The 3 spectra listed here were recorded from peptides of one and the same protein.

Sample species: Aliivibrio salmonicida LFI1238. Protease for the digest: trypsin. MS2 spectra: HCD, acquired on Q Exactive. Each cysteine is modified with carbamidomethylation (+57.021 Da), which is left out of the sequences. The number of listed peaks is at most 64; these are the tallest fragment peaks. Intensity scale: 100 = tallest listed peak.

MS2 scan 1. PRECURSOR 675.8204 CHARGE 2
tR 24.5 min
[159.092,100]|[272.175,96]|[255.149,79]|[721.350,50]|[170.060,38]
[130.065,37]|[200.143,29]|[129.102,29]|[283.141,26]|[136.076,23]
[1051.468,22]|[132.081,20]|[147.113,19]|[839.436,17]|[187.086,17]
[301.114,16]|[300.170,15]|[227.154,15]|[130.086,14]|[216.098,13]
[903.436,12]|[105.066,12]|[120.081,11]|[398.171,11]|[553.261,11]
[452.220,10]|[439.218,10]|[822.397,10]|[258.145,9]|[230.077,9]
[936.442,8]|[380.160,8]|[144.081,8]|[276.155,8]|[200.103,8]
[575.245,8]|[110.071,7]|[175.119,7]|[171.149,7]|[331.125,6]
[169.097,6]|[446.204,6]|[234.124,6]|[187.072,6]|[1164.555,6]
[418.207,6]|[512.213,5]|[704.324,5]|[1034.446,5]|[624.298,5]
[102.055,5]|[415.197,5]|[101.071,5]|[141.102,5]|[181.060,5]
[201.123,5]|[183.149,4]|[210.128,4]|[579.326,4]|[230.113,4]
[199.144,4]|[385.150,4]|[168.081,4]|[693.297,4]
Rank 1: WLDNTPANYEK
Certainty: firm
Fragment annotation: {"imm(E)": 102.055, "y1-H2O+": 129.102, "y1-NH3+": 130.086, "imm(Y)": 136.076, "internal PA-CO": 141.102, "y1+": 147.113, "imm(W)": 159.092, "internal PA": 169.097, "internal NT": 216.098, "internal DN": 230.077, "y2-H2O+": 258.145, "a2+": 272.175, "y2+": 276.155, "internal PAN": 283.141, "b2+": 300.170, "internal DNT": 331.125, "b3+": 415.197, "y3+": 439.218, "internal PANY": 446.204, "b4-NH3+": 512.213, "y4+": 553.261, "internal PANYE": 575.245, "y5+": 624.298, "y6-NH3+": 704.324, "y6+": 721.350, "y7+": 822.397, "y8+": 936.442, "y9-NH3+": 1034.446, "y9+": 1051.468, "y10+": 1164.555}

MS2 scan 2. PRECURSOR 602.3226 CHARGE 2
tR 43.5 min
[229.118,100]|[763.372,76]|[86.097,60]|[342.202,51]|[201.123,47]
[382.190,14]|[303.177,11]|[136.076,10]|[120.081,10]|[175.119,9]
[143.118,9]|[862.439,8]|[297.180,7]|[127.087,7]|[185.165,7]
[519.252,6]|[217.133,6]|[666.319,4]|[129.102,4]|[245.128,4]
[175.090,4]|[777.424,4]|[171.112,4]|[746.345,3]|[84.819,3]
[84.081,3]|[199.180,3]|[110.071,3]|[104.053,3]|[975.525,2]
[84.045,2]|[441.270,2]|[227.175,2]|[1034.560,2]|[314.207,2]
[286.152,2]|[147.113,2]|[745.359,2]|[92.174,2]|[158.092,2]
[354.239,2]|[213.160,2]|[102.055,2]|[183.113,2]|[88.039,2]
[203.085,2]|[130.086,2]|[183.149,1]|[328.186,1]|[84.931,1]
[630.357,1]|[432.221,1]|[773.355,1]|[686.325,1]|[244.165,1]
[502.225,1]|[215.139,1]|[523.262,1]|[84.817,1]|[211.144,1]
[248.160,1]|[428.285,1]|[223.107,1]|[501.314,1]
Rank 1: DLLVPFSEQR
Certainty: firm
Fragment annotation: {"imm(E-H2O)": 84.045, "imm(L/I)": 86.097, "a1+": 88.039, "imm(E)": 102.055, "imm(F)": 120.081, "y1-NH3+": 158.092, "y1+": 175.119, "internal LV-CO": 185.165, "internal LL-CO": 199.180, "a2+": 201.123, "internal LV": 213.160, "internal PF-CO": 217.133, "internal LL": 227.175, "b2+": 229.118, "internal PF": 245.128, "y2-NH3+": 286.152, "y2+": 303.177, "a3+": 314.207, "b3+": 342.202, "y6++": 382.190, "y3+": 432.221, "b4+": 441.270, "y4-NH3+": 502.225, "y4+": 519.252, "y5+": 666.319, "y6-H2O+": 745.359, "y6-NH3+": 746.345, "y6+": 763.372, "y7+": 862.439, "y8+": 975.525}
Apparently also in the isolation window: AVSGLFEVLNR [z=2] - b2+ 171.112, y4+ 501.314, y5+ 630.357, y6+ 777.424, y9+ 1034.560

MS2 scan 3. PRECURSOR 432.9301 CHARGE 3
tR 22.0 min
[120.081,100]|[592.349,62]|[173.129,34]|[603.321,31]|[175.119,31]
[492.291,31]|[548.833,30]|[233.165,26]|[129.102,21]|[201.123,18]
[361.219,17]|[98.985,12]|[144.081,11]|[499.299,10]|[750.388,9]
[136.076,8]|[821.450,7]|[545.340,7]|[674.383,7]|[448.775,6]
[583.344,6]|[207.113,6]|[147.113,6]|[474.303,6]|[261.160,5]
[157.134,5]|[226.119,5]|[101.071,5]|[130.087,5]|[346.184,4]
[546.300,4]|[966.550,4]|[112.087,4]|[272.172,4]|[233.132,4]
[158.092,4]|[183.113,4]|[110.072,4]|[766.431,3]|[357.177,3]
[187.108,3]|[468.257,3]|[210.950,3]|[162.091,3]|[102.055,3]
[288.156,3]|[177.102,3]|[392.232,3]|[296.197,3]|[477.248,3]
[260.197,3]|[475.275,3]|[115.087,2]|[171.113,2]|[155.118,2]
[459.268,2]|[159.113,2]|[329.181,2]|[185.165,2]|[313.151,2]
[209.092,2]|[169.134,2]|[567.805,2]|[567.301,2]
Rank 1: ISLSLQRPGVAR
Certainty: firm
Fragment annotation: {"imm(Q)": 101.071, "imm(R-NH3)": 112.087, "y1-NH3+": 158.092, "a2+": 173.129, "y1+": 175.119, "b2-H2O+": 183.113, "b2+": 201.123, "internal SLS": 288.156, "b3-H2O+": 296.197, "internal SLQ": 329.181, "y7++": 392.232, "y8++": 448.775, "y9++": 492.291, "y5+": 499.299, "y10++": 548.833, "y11-H2O++": 583.344, "y11++": 592.349, "y7-NH3+": 766.431, "y9-NH3+": 966.550}
Apparently also in the isolation window: LFGSIGNR [z=2] - b2+ 261.160, y3+ 346.184, y4+ 459.268, y5+ 546.300, y6+ 603.321, y7+ 750.388

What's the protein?
S1 motif domain-containing protein (VSAL_I1724, B6EMZ9).

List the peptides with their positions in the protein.
DLLVPFSEQR (120-129), WLDNTPANYEK (160-170), ISLSLQRPGVAR (226-237).

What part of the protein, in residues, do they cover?
33 of 301 residues (11%).